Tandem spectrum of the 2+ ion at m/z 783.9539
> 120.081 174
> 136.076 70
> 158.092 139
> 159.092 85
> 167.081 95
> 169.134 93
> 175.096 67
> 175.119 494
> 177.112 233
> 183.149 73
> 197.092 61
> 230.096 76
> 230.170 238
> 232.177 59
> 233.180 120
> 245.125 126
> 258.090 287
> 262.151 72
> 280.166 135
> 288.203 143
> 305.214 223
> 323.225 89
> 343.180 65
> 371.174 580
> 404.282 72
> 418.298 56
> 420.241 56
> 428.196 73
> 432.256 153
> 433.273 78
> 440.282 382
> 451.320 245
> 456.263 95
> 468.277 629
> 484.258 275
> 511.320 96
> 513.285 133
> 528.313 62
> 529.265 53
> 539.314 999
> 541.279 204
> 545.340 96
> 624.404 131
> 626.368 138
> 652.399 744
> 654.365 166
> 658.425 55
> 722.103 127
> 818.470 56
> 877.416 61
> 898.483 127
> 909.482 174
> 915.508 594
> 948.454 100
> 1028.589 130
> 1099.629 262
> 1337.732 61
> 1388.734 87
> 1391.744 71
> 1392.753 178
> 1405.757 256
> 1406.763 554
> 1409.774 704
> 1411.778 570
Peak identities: 175.119 is y(1); 262.151 is y(2); 432.256 is y(4); 545.340 is y(5); 658.425 is y(6); 915.508 is y(8); 1028.589 is y(9); 1099.629 is y(10); 468.277 is b(1); 539.314 is b(2); 652.399 is b(3); 909.482 is b(5); 158.092 is y(1)-17; 245.125 is y(2)-17; 528.313 is y(5)-17; 898.483 is y(8)-17; 440.282 is a(1); 511.320 is a(2); 624.404 is a(3); 230.096 is int. PC[+57.0215]-28; 258.090 is int. PC[+57.0215]; 371.174 is int. IPC[+57.0215]; 484.258 is int. IPC[+57.0215]L; 541.279 is int. PC[+57.0215]LIG; 654.365 is int. PC[+57.0215]LIGI; 136.076 is immonium Y; 305.214 is tag ion
Top candidate: [+304.2071]-YAIPC[+57.0215]LIGISR [almost certain]
Theoretical neutral mass: 1565.8924 Da
Intensity explained: 57%
Bonds covered: 8 of 10
From protein: Phosphatidylinositol 4-kinase alpha (Pi4ka, O08662)
Taxon: Rattus norvegicus
Stretches of unproven order: P4-C5, G8-I9

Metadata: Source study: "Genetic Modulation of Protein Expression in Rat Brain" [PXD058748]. The material is from Rattus norvegicus. Sample conditions: material: whole brain. Cleaved with trypsin. Fragment spectra were generated by HCD and measured on Orbitrap Fusion.